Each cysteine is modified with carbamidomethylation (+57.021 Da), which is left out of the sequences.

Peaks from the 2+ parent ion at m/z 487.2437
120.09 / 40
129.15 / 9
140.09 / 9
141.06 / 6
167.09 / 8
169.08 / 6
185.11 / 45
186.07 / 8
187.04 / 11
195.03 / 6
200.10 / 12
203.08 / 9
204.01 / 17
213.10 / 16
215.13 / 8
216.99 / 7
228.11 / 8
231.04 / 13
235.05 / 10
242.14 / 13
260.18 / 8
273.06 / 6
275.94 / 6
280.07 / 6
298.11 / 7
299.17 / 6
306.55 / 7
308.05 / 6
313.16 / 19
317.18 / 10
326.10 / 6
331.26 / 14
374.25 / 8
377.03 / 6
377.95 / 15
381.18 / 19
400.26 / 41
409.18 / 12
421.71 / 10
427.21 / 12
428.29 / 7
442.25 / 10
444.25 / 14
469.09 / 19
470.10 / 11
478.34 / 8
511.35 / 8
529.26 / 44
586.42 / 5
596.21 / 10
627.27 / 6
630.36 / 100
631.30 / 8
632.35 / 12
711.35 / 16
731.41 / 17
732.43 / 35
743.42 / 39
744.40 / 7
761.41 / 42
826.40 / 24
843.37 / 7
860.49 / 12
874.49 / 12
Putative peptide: ETITESAGR(+10.01)
P(correct): 0.99
Modified residues: a heavy SILAC label on R9; Molecular formula: C32[13C]6H66N8[15N]4O17; Mass error: -2.4 ppm; Matched intensity: 47%; Source protein: Calcium load-activated calcium channel (TMCO1, Q9UM00); Protein positions: 106-114; Measured neutral mass: 972.473 Da; Order not shown by the fragments: E1-T2
Ion assignments:
120.09 / 40 [?]
129.15 / 9 [?]
140.09 / 9 [?]
141.06 / 6 [?]
167.09 / 8 [y1-H2O]
169.08 / 6 [?]
185.11 / 45 [y1]
186.07 / 8 [?]
187.04 / 11 [?]
195.03 / 6 [?]
200.10 / 12 [?]
203.08 / 9 [a2]
204.01 / 17 [?]
213.10 / 16 [b2-H2O]
215.13 / 8 [?]
216.99 / 7 [?]
228.11 / 8 [?]
231.04 / 13 [b2]
235.05 / 10 [?]
242.14 / 13 [y2]
260.18 / 8 [?]
273.06 / 6 [?]
275.94 / 6 [?]
280.07 / 6 [?]
298.11 / 7 [?]
299.17 / 6 [?]
306.55 / 7 [?]
308.05 / 6 [?]
313.16 / 19 [y3]
317.18 / 10 [?]
326.10 / 6 [b3-H2O]
331.26 / 14 [?]
374.25 / 8 [?]
377.03 / 6 [?]
377.95 / 15 [?]
381.18 / 19 [?]
400.26 / 41 [y4]
409.18 / 12 [?]
421.71 / 10 [?]
427.21 / 12 [b4-H2O]
428.29 / 7 [?]
442.25 / 10 [?]
444.25 / 14 [?]
469.09 / 19 [?]
470.10 / 11 [?]
478.34 / 8 [p-H2O++]
511.35 / 8 [?]
529.26 / 44 [y5]
586.42 / 5 [?]
596.21 / 10 [?]
627.27 / 6 [?]
630.36 / 100 [y6]
631.30 / 8 [y6 isotope]
632.35 / 12 [?]
711.35 / 16 [?]
731.41 / 17 [?]
732.43 / 35 [b7]
743.42 / 39 [y7]
744.40 / 7 [y7 isotope]
761.41 / 42 [?]
826.40 / 24 [y8-H2O]
843.37 / 7 [?]
860.49 / 12 [?]
874.49 / 12 [?]

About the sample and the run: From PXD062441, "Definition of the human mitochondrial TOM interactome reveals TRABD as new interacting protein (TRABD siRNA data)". The sample material stems from Homo sapiens. Sample details: strain: HEK293 Flp-In T-REx; material: whole cell lysate; medium: SILAC DMEM high glucose with 10% dialyzed FBS; time: 72 h after siRNA transfection; silac mix: TRABD siRNA versus non-targeting siRNA. Digestion was done with trypsin. Measured on Orbitrap Ascend (HCD). Fragments were measured at unit resolution, so match them within 0.5 m/z.